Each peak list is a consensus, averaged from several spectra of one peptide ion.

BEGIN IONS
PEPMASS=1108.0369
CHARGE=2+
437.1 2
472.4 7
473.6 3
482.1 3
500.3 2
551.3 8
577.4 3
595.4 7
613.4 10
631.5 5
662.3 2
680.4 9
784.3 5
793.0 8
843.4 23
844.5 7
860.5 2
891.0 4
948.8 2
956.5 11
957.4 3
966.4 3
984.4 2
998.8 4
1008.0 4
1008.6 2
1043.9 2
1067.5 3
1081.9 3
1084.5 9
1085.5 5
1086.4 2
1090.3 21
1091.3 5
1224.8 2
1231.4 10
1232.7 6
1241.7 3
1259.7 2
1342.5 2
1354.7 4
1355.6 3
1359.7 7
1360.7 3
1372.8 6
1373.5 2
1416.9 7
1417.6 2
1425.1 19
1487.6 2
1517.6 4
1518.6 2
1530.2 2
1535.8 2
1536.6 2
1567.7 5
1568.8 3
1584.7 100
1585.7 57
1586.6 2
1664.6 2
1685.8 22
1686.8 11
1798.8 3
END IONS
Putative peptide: LSSELTPQQFQLYENFDR
Estimated probability: 0.99
Modified residues: none
Calculated mass: 2214.0593 Da
Order taken from the database: L1-S2, S3-L5, P7-Q8, N15-R18
What each peak is: 551.3 [y4+], 613.4 [b6-H2O+], 631.5 [b6+], 662.3 [y5-H2O+], 680.4 [y5+], 793.0 [y12++], 843.4 [y6+], 844.5 [y6+ iso1], 956.5 [y7+], 957.4 [y7+ iso1], 984.4 [b9+], 1008.0 [y16++], 1067.5 [y8-NH3+], 1084.5 [y8+], 1085.5 [y8+ iso1], 1241.7 [b11-H2O+], 1259.7 [b11+], 1354.7 [b12-H2O+], 1355.6 [b12-H2O+ iso1], 1359.7 [y10+], 1360.7 [y10+ iso1], 1372.8 [b12+], 1535.8 [b13+], 1567.7 [y12-NH3+], 1568.8 [y12-NH3+ iso1], 1584.7 [y12+], 1585.7 [y12+ iso1], 1685.8 [y13+], 1686.8 [y13+ iso1]

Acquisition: organism=Schizosaccharomyces pombe. Dissociation method: CID. Expect fragment mass errors of up to 0.5 m/z.